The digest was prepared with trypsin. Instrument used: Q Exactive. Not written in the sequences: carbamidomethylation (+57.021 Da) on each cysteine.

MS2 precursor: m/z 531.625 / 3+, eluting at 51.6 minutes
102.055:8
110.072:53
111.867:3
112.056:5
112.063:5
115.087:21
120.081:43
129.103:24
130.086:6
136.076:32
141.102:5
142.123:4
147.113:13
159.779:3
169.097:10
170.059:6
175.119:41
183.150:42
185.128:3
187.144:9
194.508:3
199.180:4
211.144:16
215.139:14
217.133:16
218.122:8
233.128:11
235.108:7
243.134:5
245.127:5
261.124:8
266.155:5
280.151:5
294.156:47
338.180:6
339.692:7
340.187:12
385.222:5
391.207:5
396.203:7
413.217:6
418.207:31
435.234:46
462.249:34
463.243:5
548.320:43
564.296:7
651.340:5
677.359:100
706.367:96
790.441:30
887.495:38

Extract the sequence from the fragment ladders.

The precursor is at m/z 531.625, its charge is 3+, and its neutral mass is 1591.853 Da.

y ions: C-terminus first, starting mass water plus a proton (19.018):
y1 175.119: +156.101 = R
y2 338.180: +163.061 = Y
y3 435.234: +97.054 = P
y4 548.320: +113.086 = L/I
y5 677.359: +129.039 = E
y6 790.441: +113.082 = L/I
y7 887.495: +97.054 = P
Intact peptide (MH+) less the final y ion: 705.37 = unidentified residues

With a proton (1.007) as the starting point, the b ladder from the N-terminus reads:
b(n) 294.156: +293.149 = perhaps H + R (order unknown)
b(n) 391.207: +97.051 = P
b(n) 462.249: +71.042 = A
b(n) 706.367: +244.118 = perhaps F + P, or L/I + M (order unknown)

That gives (293.149 Da)PA(244.118 Da)PLELPYR; these steps do not settle the rest. Each L may be isoleucine.

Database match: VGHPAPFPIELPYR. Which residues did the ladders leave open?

293.149: VGH, 293.149 by calculation
244.118: PF, 244.121 by calculation
Its calculated mass is 1591.851 Da, and the precursor gives 1591.853.

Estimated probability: 0.99
Labelled peaks: 677.36 (y5), 706.37 (b7), 110.07 (imm(H)), 294.16 (b3), 435.23 (y3), 120.08 (imm(F)), 548.32 (y4), 183.15 (internal-PI-CO), 175.12 (y1), 887.50 (y7), 462.25 (b5), 136.08 (imm(Y)), 418.21 (y3-NH3), 790.44 (y6), 129.10 (a2), 217.13 (internal-PF-CO), 211.14 (internal-PI), 215.14 (internal-IE-CO), 340.19 (internal-PIE), 233.13 (internal-PY-CO), 169.10 (internal-PA), 261.12 (internal-PY), 218.12 (y3++), 102.06 (imm(E)), 413.22 (internal-PAPF), 338.18 (y2), 266.16 (y4-NH3++), 280.15 (b6++), 141.10 (internal-PA-CO), 243.13 (internal-IE), 391.21 (b4), 245.13 (internal-PF)